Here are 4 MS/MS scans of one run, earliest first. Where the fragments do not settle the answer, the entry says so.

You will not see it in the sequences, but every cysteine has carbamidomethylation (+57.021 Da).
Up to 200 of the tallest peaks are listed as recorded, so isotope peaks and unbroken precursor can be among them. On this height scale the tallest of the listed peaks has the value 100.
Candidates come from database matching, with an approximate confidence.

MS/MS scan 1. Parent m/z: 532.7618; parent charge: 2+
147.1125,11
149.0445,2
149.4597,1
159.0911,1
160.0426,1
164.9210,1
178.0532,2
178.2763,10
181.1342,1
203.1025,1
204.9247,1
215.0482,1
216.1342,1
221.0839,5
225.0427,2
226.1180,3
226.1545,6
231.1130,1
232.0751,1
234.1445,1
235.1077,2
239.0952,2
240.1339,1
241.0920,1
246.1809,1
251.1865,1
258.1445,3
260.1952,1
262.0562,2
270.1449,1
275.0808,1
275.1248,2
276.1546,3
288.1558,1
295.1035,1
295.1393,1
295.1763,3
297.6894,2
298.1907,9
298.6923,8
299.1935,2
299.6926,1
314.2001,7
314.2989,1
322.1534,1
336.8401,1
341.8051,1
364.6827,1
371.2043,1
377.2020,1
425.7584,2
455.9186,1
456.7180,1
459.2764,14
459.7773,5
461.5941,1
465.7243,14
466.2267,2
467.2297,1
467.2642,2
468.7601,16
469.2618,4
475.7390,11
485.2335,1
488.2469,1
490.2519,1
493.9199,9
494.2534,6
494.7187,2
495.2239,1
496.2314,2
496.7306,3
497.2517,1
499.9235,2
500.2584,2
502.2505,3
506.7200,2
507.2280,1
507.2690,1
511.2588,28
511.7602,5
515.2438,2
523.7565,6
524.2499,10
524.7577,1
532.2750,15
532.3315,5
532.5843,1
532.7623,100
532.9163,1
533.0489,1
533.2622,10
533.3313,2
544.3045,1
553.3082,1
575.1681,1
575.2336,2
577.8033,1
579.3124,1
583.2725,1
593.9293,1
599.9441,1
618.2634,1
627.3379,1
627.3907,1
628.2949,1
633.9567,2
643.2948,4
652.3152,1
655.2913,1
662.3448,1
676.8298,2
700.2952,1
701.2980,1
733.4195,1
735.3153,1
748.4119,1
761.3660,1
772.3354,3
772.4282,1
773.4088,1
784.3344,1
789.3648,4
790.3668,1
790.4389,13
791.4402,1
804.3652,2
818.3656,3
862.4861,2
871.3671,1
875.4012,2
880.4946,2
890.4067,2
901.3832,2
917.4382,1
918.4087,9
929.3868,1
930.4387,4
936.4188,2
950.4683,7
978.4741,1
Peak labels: y1+ (147.1125), y2+ (276.1546), y3+ (377.2020), y6+ (733.4195), y7+ (790.4389), y8+ (950.4683), y8++ (475.7390), b2+ (275.0808), b5+ (575.2336), b7+ (789.3648), b8+ (918.4087), y2-H2O+ (258.1445), y7-H2O+ (772.4282), y7-NH3+ (773.4088), b7-NH3+ (772.3354), b8-NH3+ (901.3832), a7+ (761.3660), a8+ (890.4067), parent-H2O++ (523.7565), parent-NH3++ (524.2499), parent++ (532.7623), parent++ isotope (533.2622), b7+ isotope (790.3668), y7+ isotope (791.4402)
Possible sequences:
  (carb)-ACGSRLTEK (probable)
PTMs: carbamylation on the N-terminus; Precursor mass error: +0.9 ppm

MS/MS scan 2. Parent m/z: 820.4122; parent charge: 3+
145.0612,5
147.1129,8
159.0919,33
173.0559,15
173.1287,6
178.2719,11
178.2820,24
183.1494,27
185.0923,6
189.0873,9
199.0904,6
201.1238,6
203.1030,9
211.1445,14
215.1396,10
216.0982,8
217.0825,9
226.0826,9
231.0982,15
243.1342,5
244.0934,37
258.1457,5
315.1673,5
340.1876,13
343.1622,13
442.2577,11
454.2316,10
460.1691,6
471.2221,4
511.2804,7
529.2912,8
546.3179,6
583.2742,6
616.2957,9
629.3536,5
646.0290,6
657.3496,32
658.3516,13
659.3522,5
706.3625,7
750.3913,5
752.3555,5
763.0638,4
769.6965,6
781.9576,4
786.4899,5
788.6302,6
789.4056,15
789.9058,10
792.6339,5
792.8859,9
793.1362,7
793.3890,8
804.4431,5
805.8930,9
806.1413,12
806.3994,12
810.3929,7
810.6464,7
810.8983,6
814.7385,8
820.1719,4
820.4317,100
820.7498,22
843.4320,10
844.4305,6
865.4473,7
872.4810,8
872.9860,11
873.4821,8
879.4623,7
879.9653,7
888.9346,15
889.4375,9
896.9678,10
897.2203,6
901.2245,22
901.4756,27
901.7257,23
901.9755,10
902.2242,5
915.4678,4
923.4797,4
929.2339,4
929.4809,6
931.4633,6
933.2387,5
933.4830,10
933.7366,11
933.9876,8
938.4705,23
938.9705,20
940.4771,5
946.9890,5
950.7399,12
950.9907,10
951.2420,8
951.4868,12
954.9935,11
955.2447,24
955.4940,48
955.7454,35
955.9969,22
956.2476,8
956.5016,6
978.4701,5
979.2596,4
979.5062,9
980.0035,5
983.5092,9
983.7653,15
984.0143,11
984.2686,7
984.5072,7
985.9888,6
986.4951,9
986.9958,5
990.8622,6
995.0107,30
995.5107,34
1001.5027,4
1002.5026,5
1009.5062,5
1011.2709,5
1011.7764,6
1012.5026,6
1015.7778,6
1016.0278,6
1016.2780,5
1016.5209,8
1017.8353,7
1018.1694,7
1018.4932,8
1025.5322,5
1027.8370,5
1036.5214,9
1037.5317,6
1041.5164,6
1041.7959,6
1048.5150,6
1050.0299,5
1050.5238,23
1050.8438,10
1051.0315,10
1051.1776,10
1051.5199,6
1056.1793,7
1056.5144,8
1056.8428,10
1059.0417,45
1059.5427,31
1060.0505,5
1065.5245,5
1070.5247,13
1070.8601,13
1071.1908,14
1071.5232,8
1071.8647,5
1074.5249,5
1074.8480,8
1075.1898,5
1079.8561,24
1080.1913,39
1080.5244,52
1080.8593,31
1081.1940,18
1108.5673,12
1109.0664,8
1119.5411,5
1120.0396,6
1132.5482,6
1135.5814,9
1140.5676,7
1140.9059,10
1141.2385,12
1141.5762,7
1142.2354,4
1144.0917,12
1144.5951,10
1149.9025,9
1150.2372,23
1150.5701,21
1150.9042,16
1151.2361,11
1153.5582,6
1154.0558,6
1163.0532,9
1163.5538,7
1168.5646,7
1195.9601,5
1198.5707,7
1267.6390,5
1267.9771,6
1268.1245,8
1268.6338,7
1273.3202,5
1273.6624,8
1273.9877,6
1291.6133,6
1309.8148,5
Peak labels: y1+ (147.1129), y6+ (804.4431), y8+ (1048.5150), y14++ (888.9346), y15++ (938.4705), y16++ (995.0107), y17++ (1059.0417), y18++ (1108.5673), y19++ (1144.0917), y19+++ (763.0638), b1+ (173.0559), b2+ (244.0934), b3+ (343.1622), b4+ (471.2221), b12++ (706.3625), y16-NH3++ (986.4951), y17-H2O++ (1050.0299), y17-NH3++ (1050.5238), y19-NH3++ (1135.5814), b2-H2O+ (226.0826), a1+ (145.0612), a2+ (216.0982), a3+ (315.1673), parent-NH3+++ (814.7385), y14++ isotope (889.4375), y15++ isotope (938.9705), y16-NH3++ isotope (986.9958), y16++ isotope (995.5107), y17-NH3++ isotope (1051.0315), y17++ isotope (1059.5427), y17++ 2nd isotope (1060.0505), y18++ isotope (1109.0664), y19++ isotope (1144.5951)
Possible sequences:
  (carb)-EAVQLVNTREEVEDLCRLDK (possible)

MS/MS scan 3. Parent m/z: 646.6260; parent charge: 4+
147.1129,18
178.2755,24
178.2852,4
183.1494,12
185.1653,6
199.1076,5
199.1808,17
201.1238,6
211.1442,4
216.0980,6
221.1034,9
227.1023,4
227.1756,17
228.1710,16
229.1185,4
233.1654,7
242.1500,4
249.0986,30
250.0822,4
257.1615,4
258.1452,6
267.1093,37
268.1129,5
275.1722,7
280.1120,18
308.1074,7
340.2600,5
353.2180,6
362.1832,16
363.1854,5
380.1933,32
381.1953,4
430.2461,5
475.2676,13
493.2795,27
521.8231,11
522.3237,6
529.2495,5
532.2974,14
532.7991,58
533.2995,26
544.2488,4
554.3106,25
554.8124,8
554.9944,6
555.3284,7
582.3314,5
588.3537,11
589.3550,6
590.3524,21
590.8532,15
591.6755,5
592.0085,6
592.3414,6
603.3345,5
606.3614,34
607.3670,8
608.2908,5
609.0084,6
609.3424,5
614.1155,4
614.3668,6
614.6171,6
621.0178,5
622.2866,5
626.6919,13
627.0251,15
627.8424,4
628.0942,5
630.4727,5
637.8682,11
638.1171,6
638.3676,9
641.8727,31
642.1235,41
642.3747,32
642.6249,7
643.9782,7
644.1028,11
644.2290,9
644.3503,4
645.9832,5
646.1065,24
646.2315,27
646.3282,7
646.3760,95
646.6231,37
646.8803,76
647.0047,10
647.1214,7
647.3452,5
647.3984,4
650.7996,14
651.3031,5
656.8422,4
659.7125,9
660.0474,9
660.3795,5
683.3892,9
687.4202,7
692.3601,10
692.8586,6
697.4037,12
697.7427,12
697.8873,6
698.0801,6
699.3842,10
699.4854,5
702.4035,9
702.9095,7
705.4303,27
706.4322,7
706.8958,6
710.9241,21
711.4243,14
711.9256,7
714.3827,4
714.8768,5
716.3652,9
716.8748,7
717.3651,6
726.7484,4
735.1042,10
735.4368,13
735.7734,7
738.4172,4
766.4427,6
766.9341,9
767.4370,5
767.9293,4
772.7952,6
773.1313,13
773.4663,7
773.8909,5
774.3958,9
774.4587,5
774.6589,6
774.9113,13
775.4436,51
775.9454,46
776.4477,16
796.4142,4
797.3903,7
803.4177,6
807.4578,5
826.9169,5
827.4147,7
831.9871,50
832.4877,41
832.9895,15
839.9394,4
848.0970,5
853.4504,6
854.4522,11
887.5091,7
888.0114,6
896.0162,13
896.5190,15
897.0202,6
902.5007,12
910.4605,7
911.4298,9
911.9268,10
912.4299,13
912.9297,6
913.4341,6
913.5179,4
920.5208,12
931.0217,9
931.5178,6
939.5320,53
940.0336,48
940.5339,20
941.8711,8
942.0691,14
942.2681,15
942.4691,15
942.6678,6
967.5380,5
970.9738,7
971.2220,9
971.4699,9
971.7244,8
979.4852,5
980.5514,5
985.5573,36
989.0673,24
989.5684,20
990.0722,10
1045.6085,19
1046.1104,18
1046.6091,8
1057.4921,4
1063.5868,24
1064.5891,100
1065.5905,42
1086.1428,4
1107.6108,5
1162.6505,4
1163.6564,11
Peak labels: y1+ (147.1129), y2+ (275.1722), y9++ (521.8231), y10++ (590.3524), y12++ (710.9241), y13++ (775.4436), y14++ (831.9871), y14+++ (554.9944), y15++ (896.0162), y16++ (939.5320), y16+++ (626.6919), y17++ (989.0673), y17+++ (659.7125), y18++ (1045.6085), y18+++ (697.4037), y19+++ (735.1042), y20+++ (772.7952), y21++++ (614.1155), b2+ (267.1093), b3+ (380.1933), b4+ (493.2795), b5+ (606.3614), b6+ (705.4303), b6++ (353.2180), b8+ (920.5208), b10+ (1162.6505), b12++ (702.4035), b15+++ (609.0084), y2-H2O+ (257.1615), y2-NH3+ (258.1452), y13-H2O++ (766.4427), y13-NH3++ (766.9341), y15-NH3++ (887.5091), y16-NH3++ (931.0217), y17-NH3++ (980.5514), b2-H2O+ (249.0986), b3-H2O+ (362.1832), b4-H2O+ (475.2676), b5-H2O+ (588.3537), b6-H2O+ (687.4202), b7-H2O+ (774.4587), parent-H2O++++ (641.8727), parent-NH3++++ (642.1235), parent++++ (646.3760), internal LI-CO (199.1808), internal LS (201.1238), internal SQ (216.0980), internal LI (227.1756), internal QL (242.1500), internal LIL (340.2600), b2+ isotope (268.1129), b3-H2O+ isotope (363.1854), b3+ isotope (381.1953), y9++ isotope (522.3237), y14+++ isotope (555.3284), b5-H2O+ isotope (589.3550), y10++ isotope (590.8532), b5+ isotope (607.3670), b15+++ isotope (609.3424), y21++++ isotope (614.3668), y21++++ 2nd isotope (614.6171), y16+++ isotope (627.0251), parent-NH3++++ isotope (642.3747), parent-NH3++++ 2nd isotope (642.6249), parent++++ isotope (646.6231), y17+++ isotope (660.0474), y17+++ 2nd isotope (660.3795), y18+++ isotope (697.7427), y18+++ 2nd isotope (698.0801), b12++ isotope (702.9095), b6+ isotope (706.4322), y12++ isotope (711.4243), y12++ 2nd isotope (711.9256), y19+++ isotope (735.4368), y19+++ 2nd isotope (735.7734), y13-NH3++ isotope (767.4370), y20+++ isotope (773.1313), y20+++ 2nd isotope (773.4663), y13++ isotope (775.9454), y13++ 2nd isotope (776.4477), y14++ isotope (832.4877), y14++ 2nd isotope (832.9895), y15-NH3++ isotope (888.0114), y15++ isotope (896.5190), y15++ 2nd isotope (897.0202), y16-NH3++ isotope (931.5178), y16++ isotope (940.0336), y16++ 2nd isotope (940.5339), y17++ isotope (989.5684), y17++ 2nd isotope (990.0722), y18++ isotope (1046.1104), y18++ 2nd isotope (1046.6091), b10+ isotope (1163.6564)
Possible sequences:
  EHLILVSQLEQLHRQGLLSLQK at M+1 (confident)
PTMs: none; Protein's organism: Homo sapiens

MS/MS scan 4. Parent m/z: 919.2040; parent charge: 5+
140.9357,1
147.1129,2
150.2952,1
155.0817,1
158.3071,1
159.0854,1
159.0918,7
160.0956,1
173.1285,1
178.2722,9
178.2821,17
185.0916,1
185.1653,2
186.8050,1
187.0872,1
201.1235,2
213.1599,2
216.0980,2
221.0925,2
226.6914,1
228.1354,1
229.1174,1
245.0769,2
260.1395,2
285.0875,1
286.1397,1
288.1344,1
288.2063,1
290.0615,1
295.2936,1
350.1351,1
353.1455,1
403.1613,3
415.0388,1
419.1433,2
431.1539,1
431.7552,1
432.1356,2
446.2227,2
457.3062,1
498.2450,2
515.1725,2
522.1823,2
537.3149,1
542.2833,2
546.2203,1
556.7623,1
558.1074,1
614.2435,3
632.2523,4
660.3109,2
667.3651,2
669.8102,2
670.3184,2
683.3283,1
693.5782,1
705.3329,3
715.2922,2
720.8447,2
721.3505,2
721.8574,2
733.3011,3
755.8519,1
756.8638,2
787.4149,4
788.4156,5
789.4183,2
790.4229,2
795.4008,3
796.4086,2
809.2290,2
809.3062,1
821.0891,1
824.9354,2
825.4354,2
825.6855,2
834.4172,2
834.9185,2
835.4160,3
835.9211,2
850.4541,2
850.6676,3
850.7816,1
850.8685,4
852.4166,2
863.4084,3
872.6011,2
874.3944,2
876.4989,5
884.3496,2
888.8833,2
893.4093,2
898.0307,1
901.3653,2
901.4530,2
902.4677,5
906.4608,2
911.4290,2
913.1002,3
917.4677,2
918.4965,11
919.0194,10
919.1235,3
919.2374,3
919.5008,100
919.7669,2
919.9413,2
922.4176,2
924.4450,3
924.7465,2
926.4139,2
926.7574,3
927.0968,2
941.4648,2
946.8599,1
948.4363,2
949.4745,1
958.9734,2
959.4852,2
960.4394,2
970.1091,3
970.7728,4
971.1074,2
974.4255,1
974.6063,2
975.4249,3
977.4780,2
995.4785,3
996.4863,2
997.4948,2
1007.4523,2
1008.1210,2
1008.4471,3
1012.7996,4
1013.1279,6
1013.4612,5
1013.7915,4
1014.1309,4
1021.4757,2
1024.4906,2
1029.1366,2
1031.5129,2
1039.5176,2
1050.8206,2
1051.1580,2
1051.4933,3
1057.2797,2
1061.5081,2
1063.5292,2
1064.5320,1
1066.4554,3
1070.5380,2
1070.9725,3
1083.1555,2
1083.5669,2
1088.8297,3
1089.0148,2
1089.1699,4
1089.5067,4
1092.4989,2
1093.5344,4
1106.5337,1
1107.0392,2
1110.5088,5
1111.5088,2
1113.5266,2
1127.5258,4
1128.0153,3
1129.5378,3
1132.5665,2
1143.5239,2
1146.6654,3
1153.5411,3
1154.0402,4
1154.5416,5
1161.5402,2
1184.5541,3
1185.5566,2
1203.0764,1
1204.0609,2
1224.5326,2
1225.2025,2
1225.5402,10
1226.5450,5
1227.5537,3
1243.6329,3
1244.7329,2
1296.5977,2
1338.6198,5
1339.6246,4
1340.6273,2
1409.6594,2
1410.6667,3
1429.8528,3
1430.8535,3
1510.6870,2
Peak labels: y1+ (147.1129), y4+ (537.3149), y6+ (795.4008), y7+ (924.4450), y8+ (995.4785), y8++ (498.2450), y9+ (1110.5088), y10+ (1225.5402), y11+ (1338.6198), y11++ (669.8102), y12+ (1409.6594), y12++ (705.3329), y13++ (755.8519), y23+++ (926.4139), y24+++ (970.1091), y25+++ (1012.7996), b4+ (432.1356), b6+ (632.2523), b7+ (733.3011), y8-H2O+ (977.4780), y9-H2O+ (1092.4989), b5-H2O+ (515.1725), b6-H2O+ (614.2435), b7-H2O+ (715.2922), b8-H2O+ (901.3653), internal TWD (403.1613), internal SDDT (419.1433), internal WDE (431.1539), internal DEYN (522.1823), W immonium (159.0918), W immonium isotope (160.0956), y6+ isotope (796.4086), y8+ isotope (996.4863), y8+ 2nd isotope (997.4948), y25+++ isotope (1013.1279), y25+++ 2nd isotope (1013.4612), y25+++ 3rd isotope (1013.7915), y9+ isotope (1111.5088), y10+ isotope (1226.5450), y10+ 2nd isotope (1227.5537), y11+ isotope (1339.6246), y11+ 2nd isotope (1340.6273), y12+ isotope (1410.6667)
Possible sequences:
  NSDDTVTWDEYNIQMYDRVIDFDENTALDDAEEESFRK at M+3 (likely)
  NSDDTVTWDEYNIQMYDRVIDFDEN(deam)TALDDAEEESFRK at M+2 (unlikely)
Protein's organism: Homo sapiens

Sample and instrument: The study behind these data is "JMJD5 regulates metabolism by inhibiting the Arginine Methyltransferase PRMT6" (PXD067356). Organisms in this study: Homo sapiens and Mus musculus. The study asks how the dioxygenase JMJD5 acts on its targets and identifies arginine hydroxylation of ISY1, which then inhibits PRMT6. These runs analyse ISY1 in the presence of wild-type or catalytically dead JMJD5, in triplicate, presumably to detect the JMJD5-dependent hydroxylation. Sample details: genotype: JMJD5 wild type. Cleavage enzyme: trypsin. Instrument: Orbitrap Fusion Lumos; fragmentation: HCD.